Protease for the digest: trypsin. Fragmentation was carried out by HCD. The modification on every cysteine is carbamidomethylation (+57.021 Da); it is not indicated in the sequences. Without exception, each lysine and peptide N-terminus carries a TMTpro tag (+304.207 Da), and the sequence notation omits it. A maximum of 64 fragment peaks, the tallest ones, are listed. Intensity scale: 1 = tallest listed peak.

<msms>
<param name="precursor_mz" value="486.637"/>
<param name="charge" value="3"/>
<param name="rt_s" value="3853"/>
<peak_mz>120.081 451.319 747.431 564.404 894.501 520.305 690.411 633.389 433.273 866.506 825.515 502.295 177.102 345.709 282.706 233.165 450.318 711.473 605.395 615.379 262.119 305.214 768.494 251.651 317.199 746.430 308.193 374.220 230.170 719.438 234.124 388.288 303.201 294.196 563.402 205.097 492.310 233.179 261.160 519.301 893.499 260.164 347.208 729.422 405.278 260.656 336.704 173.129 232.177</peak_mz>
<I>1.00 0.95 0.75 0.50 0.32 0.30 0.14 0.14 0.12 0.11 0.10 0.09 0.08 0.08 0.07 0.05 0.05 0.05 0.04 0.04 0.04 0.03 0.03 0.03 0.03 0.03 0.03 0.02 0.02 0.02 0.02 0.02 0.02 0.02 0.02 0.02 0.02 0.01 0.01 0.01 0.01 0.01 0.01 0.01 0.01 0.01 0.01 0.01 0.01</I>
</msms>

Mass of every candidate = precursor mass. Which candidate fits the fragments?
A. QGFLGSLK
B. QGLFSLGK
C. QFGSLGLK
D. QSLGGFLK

D, QSLGGFLK.

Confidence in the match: 99%
Ions assigned:
120.081  immonium F
177.102  internal-GF-CO
205.097  internal-GF
233.165  internal-FL-CO
261.160  internal-FL
262.119  internal-GGF
282.706  y2^2
305.214  tag ion
405.278  a1
433.273  b1
451.319  y1
492.310  a2
502.295  b2-H2O
520.305  b2
564.404  y2
605.395  a3
615.379  b3-H2O
633.389  b3
690.411  b4
711.473  y3
719.438  a5
729.422  b5-H2O
747.431  b5
768.494  y4
825.515  y5
866.506  a6
894.501  b6